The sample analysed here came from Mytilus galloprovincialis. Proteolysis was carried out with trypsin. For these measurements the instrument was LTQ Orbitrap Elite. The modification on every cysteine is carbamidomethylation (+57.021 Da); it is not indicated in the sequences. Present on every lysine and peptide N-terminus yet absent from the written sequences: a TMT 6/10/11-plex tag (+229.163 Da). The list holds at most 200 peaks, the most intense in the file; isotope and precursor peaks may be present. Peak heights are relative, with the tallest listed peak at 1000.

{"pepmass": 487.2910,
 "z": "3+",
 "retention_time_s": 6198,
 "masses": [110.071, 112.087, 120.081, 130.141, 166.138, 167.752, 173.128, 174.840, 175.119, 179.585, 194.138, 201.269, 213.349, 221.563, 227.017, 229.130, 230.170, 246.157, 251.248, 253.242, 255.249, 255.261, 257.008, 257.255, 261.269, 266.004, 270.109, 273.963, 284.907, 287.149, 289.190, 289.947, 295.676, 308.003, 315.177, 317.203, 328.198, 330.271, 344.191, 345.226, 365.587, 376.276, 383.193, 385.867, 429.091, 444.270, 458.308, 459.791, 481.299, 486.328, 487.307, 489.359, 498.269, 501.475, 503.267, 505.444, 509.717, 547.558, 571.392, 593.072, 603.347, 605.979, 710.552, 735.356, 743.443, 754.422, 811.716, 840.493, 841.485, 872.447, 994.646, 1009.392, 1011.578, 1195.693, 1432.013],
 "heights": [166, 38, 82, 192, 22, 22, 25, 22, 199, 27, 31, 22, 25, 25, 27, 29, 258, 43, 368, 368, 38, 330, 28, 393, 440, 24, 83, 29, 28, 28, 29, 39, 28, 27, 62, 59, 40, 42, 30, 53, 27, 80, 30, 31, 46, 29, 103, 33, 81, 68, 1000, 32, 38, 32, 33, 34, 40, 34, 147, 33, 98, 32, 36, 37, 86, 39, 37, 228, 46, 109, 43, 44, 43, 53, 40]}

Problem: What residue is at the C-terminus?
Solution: Arginine, symbol R.

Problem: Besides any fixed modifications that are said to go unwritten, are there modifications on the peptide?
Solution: None.

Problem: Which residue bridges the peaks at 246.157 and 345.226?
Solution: The gap comes to 99.069. The residue that fits is valine (V), residue mass 99.068.

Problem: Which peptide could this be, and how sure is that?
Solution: SFRPGDIIVAR
Reliability: 0.99

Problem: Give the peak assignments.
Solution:
intact tag	230.170
y8	840.493
y1	175.119
reporter ion	130.141
y5	571.392
b6-NH3	872.447
y4	458.308
b3-NH3	603.347
y7	743.443
int(PGD)	270.109
imm(F)	120.081
b1	317.203
y3	345.226
y2	246.157
y3-NH3	328.198
imm(R-NH3)	112.087
int(PGDI)	383.193
y2-NH3	229.130

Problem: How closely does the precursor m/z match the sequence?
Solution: That is an error of +0.1 ppm, since the calculated m/z is 487.2909.